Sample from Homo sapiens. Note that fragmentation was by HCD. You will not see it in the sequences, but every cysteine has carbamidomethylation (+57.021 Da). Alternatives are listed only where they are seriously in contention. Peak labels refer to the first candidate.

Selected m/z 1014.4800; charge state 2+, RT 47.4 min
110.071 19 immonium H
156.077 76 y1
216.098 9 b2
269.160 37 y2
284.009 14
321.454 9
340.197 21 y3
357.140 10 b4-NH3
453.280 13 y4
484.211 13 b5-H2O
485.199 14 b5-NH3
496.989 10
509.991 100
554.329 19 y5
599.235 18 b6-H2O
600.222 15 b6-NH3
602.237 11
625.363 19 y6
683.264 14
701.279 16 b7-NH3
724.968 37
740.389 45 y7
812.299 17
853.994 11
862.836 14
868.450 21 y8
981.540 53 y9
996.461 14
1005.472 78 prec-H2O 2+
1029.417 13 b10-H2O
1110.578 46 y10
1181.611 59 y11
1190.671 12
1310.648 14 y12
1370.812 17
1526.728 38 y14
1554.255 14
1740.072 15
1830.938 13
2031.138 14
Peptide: QSTGQDTEAELQDATLALH
Confidence: 99%
Theoretical neutral mass: 2026.9443 Da
Share of listed intensity explained: 67%